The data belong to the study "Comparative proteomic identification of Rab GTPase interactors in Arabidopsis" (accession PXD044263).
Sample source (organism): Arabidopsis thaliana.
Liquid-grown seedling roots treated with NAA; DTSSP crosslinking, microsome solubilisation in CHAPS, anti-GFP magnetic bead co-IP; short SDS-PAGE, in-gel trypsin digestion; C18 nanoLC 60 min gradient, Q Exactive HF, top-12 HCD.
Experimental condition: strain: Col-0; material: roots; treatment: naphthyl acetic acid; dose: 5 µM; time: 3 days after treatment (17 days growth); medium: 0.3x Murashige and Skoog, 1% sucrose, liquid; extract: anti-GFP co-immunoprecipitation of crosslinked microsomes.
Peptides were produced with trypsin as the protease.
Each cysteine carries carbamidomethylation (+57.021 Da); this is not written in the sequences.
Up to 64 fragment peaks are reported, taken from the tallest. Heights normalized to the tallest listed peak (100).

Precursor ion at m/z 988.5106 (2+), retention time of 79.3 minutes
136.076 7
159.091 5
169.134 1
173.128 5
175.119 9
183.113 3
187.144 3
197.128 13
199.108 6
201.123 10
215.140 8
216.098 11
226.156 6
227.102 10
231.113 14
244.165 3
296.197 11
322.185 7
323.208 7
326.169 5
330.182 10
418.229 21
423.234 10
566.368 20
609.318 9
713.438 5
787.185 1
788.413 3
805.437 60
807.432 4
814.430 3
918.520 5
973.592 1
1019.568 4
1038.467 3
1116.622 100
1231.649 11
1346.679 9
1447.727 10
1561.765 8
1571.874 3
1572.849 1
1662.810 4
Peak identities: 175.12 [y1] | 322.19 [y2] | 423.23 [y3] | 609.32 [y4] | 805.44 [y6] | 918.52 [y7] | 1019.57 [y8] | 1116.62 [y9] | 1231.65 [y10] | 1346.68 [y11] | 1447.73 [y12] | 1561.77 [y13] | 1662.81 [y14] | 215.14 [b2] | 788.41 [y6-NH3] | 197.13 [b2-H2O] | 296.20 [b3-H2O] | 187.14 [a2] | 173.13 [internal-TV-CO] | 183.11 [internal-TV-H2O] | 199.11 [internal-PT] | 201.12 [internal-TV] | 216.10 [internal-TN] | 159.09 [imm. W]
Peptide candidates:
- LTVTNTDDPTLPVWTFR | 99%
Molecular formula: C90H138N22O28; Calculated monoisotopic mass: 1975.0051 Da; Cleavages seen: 14 of 16; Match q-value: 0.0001; Neutral mass: 1975.007 Da